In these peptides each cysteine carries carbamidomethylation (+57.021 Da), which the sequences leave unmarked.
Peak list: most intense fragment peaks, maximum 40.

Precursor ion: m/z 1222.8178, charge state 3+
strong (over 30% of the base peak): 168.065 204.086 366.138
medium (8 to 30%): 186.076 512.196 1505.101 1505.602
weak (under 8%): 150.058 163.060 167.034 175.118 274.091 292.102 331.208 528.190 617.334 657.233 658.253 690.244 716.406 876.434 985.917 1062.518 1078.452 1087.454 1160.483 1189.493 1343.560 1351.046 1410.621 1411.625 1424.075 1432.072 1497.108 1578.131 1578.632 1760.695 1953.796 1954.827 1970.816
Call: QCNGTATCWCVNTAGVR plus an N-glycan near 1712 Da; its composition is open 90%
Peak identities: [(168.065, "oxonium HexNAc-2H2O"), (175.118, "y1"), (186.076, "oxonium HexNAc-H2O"), (204.086, "oxonium HexNAc"), (331.208, "y3"), (366.138, "oxonium HexHexNAc"), (512.196, "oxonium HexHexNAcFuc"), (528.190, "oxonium Hex2HexNAc"), (617.334, "y6"), (716.406, "y7"), (876.434, "y8"), (1062.518, "y9"), (1424.075, "Y5++"), (1954.827, "Y0")]

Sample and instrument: Digestion: trypsin. Fragmentation = HCD.